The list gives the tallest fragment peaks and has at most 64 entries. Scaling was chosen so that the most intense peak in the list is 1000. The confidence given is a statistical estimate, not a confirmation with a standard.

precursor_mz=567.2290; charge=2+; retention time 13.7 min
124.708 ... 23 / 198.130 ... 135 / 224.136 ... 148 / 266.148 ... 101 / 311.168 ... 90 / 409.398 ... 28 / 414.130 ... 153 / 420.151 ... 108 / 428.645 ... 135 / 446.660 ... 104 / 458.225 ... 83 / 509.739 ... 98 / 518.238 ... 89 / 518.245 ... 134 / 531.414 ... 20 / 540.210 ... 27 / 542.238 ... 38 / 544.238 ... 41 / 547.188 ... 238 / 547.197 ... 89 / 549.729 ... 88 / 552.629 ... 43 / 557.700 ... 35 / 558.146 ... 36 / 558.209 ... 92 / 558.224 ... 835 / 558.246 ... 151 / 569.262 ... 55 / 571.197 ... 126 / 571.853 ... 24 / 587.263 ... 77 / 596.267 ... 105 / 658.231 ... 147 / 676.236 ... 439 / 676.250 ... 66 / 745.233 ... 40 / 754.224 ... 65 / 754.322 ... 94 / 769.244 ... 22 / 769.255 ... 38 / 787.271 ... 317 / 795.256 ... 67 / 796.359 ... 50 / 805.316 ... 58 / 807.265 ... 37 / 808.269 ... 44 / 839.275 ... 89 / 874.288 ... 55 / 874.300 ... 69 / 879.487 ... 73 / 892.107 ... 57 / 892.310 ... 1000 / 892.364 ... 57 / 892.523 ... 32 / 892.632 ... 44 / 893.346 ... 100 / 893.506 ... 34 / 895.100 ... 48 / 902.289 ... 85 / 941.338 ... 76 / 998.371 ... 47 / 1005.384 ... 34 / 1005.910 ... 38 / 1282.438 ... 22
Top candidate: QLSEEY[Phospho]ER
Confidence: probable
Mods: phosphorylation on Y6; Elemental formula: C44H69N12O21P; Theoretical neutral mass: 1132.4438 Da; Mass error: -0.3 ppm; Cleavages seen: 4 of 7; Protein match: STAGA complex 65 subunit gamma (SUPT7L, O94864); Species: Homo sapiens
Annotated peaks: 224.14: b2-H2O; 311.17: b3-H2O; 446.66: y6(2+); 458.23: b4; 518.24: p-H3PO4(2+); 547.19: y3; 558.22: p-H2O(2+); 569.26: b5-H2O; 587.26: b5; 658.23: y4-H2O; 676.24: y4; 787.27: y5-H2O; 874.30: y6-H2O; 892.31: y6; 941.34: b7-H2O; 1005.38: y7

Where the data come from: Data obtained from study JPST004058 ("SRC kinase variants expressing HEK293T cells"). The sample was taken from Homo sapiens. Experimental condition: strain: HEK293T; material: cell lysate; extract: TiO2 phosphopeptide enrichment. The proteins had been digested by trypsin.